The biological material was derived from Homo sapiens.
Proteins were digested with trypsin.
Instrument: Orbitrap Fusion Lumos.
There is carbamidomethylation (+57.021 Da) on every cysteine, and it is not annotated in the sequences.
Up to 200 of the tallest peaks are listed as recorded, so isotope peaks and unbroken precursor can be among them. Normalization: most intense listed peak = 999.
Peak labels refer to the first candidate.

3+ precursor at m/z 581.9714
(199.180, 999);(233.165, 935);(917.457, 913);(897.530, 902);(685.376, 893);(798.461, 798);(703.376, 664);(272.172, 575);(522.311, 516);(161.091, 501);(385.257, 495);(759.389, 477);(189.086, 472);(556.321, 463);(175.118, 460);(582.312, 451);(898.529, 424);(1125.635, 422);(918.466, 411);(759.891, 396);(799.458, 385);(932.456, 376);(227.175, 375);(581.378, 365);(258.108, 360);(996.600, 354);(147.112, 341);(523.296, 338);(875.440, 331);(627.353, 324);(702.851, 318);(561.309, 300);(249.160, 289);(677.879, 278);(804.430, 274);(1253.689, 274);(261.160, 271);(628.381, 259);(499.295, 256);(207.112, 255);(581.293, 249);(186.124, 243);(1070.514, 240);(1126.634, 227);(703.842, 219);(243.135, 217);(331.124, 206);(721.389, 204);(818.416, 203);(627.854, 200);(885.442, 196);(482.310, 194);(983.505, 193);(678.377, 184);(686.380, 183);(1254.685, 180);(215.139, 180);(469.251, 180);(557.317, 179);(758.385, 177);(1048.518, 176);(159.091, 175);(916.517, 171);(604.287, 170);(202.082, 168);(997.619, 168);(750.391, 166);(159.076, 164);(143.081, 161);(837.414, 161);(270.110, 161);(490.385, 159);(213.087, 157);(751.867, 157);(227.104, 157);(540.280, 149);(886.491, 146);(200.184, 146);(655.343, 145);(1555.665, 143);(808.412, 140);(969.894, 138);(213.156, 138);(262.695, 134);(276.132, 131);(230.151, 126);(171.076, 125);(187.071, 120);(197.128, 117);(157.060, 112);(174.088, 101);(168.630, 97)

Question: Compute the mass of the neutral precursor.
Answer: 1742.892 Da, from (m/z − 1.00728) × 3.

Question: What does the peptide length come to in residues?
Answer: Residues: 16.

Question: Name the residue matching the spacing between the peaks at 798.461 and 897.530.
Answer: It works out to 99.069, which fits valine (V) (residue mass 99.068).

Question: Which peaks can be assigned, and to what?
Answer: 161.091 is a_2; 171.076 is b_2-H2O; 175.118 is y_1; 189.086 is b_2; 258.108 is internal GAE; 272.172 is y_2; 385.257 is y_3; 522.311 is y_4; 627.353 is y_11(2+); 627.854 is y_11(2+) isotope; 677.879 is y_12(2+); 678.377 is y_12(2+) isotope; 685.376 is y_5; 686.380 is y_5 isotope; 721.389 is y_13(2+); 798.461 is y_6; 799.458 is y_6 isotope; 897.530 is y_7; 898.529 is y_7 isotope; 996.600 is y_8; 1125.635 is y_9; 1126.634 is y_9 isotope; 1253.689 is y_11; 1254.685 is y_11 isotope

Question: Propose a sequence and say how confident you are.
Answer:
- TSNSTGAEVVLYHLPR: confident, 99%

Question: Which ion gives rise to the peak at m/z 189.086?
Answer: m/z 189.086 is labelled b_2, which refers to the first 2 residues (TS), charge 1+.

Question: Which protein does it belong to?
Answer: Regulator of MON1-CCZ1 complex (RMC1, Q96DM3), residues 233 to 248.

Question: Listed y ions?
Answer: y1, y2, y3, y4, y5, y6, y7, y8, y9, y11, y12 and y13.